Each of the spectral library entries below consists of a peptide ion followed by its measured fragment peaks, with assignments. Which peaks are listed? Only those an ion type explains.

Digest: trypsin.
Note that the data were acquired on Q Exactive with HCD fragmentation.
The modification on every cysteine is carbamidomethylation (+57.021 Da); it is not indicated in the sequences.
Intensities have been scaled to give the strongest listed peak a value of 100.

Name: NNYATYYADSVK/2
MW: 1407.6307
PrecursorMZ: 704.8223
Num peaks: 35
129.102 19 y1-H2O
130.086 15 y1-NH3
136.075 95 imm. Y
147.112 28 y1
201.098 16 a2
203.066 4 int. DS
207.112 8 int. YA-CO
212.066 66 b2-NH3
229.092 100 b2
235.107 8 int. YA
237.123 13 int. TY-CO
246.181 9 y2
250.118 5 int. NY-CO
256.093 5 int. ADS-H2O
265.117 6 int. TY
274.102 7 int. ADS
278.112 6 int. NY
299.136 8 int. YY-CO
318.143 16 int. YAT-H2O
327.132 8 int. YY
333.212 24 y3
336.153 7 int. YAT
350.133 5 int. YAD
375.129 24 b3-NH3
392.155 50 b3
398.168 5 int. YYA
428.178 5 int. TYY
448.240 18 y4
519.279 27 y5
682.340 30 y6
845.394 17 y7
946.445 23 y8
999.465 4 y9-H2O
1017.484 20 y9
1180.545 7 y10
Confidence: 0.99

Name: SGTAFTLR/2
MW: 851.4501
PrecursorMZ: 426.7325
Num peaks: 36
60.045 58 a1
74.060 91 imm. T
86.097 57 imm. L/I
112.087 7 imm. R-NH3
117.066 40 a2
120.081 46 imm. F
131.082 9 int. GT-CO
141.066 9 int. GT-H2O
145.061 49 b2
145.098 47 int. TA-CO
155.082 29 int. TA-H2O
158.093 13 y1-NH3
159.077 14 int. GT
173.093 24 int. TA
175.119 86 y1
187.145 10 int. TL-CO
191.119 10 int. AF-CO
197.129 7 int. TL-H2O
215.140 15 int. TL
218.114 10 a3
219.114 9 int. AF
228.098 60 b3-H2O
231.113 6 int. FT-H2O
246.109 31 b3
249.124 6 int. FT
268.664 7 y4^2
271.177 16 y2-NH3
288.204 23 y2
299.135 14 b4-H2O
345.702 13 y6-H2O^2
372.227 8 y3-NH3
374.212 36 y7-H2O^2
389.252 82 y3
518.309 8 y4-H2O
536.321 100 y4
607.358 38 y5
Confidence: 0.99

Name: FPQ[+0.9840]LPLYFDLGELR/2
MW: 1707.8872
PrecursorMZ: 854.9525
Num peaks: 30
120.080 68 imm. F
136.075 27 imm. Y
171.112 8 int. LG
175.119 23 y1
183.149 24 int. LP-CO
199.107 20 int. PQ[+0.9840]-CO
211.144 20 int. LP
215.140 8 int. Q[+0.9840]L-CO
217.133 39 a2
227.102 69 int. PQ[+0.9840]
243.133 7 int. Q[+0.9840]L
245.128 50 b2
288.202 26 y2
300.154 5 int. LGE
346.176 6 a3
356.160 11 b3-H2O
374.169 58 b3
374.208 9 int. PLY
459.261 21 a4
474.265 6 y4
487.254 14 b4
587.351 45 y5
749.382 5 int. PLYFDL
849.437 14 y7
1012.508 23 y8
1125.601 11 y9
1222.643 100 y10
1335.729 7 y11
1464.771 5 y12
1465.777 6 y12 13C
Confidence: 0.99